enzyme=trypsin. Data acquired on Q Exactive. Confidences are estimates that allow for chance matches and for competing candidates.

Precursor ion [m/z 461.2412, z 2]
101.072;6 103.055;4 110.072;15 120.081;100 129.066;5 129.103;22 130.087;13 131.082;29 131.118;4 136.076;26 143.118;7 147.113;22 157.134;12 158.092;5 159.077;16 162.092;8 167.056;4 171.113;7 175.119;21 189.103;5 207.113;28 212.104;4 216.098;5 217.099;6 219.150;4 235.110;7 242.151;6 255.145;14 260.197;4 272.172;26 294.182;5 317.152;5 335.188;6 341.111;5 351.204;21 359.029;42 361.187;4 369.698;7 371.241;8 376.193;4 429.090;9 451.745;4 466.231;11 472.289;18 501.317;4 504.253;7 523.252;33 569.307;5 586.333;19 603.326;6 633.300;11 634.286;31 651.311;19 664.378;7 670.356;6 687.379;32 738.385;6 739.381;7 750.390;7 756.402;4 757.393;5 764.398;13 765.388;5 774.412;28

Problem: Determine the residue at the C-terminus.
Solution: Residue: arginine (R).

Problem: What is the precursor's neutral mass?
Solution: By the relation M = (m/z − 1.00728) × 2, M is 920.468 Da.

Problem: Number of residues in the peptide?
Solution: Peptide length = 8 residues.

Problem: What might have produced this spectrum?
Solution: FSTNTVPR
Certainty: 0.90

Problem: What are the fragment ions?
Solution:
immonium F 120.081
y1-17 158.092
y1 175.119
a2 207.113
int. TN 216.098
b2-18 217.099
b2 235.110
y2-17 255.145
y2 272.172
y6-18(2+) 335.188
y3 371.241
y4 472.289
y5-17 569.307
y5 586.333
y6-17 670.356
y6 687.379
y7-18 756.402
y7-17 757.393
y7 774.412

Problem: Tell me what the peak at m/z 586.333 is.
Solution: The ion observed at m/z 586.333 is y5. It represents the last 5 residues (NTVPR), charge 1+.